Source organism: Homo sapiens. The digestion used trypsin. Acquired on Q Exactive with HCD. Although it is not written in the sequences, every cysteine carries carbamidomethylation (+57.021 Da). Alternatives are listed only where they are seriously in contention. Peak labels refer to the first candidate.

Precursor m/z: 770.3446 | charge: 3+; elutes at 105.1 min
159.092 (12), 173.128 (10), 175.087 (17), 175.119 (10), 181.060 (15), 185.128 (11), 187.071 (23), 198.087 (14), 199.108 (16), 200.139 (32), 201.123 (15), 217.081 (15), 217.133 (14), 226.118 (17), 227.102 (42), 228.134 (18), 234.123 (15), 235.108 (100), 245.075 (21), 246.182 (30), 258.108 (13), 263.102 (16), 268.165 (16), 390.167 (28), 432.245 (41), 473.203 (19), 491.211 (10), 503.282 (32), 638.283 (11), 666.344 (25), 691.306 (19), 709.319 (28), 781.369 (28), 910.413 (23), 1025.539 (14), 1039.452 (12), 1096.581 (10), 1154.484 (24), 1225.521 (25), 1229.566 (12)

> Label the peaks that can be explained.
* 246.182 = y2 +VK
* 432.245 = y4 +GE
* 503.282 = y5 +A
* 666.344 = y6 +Y
* 781.369 = y7 +D
* 910.413 = y8 +E
* 1039.452 = y9 +E
* 1154.484 = y10 +D
* 1225.521 = y11 +A
* 263.102 = b2 +DF
* 235.108 = a2
* 185.128 = int AI
* 187.071 = int AD
* 199.108 = int PE-CO
* 217.081 = int DE-CO
* 227.102 = int PE
* 245.075 = int DE
* 258.108 = int AGE
* 390.167 = int PEY
* 491.211 = int PEYT
* 638.283 = int PEYTF
* 709.319 = int PEYTFA

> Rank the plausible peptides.
DFPEYTFAIADEEDYAGEVK
Conf.: 0.99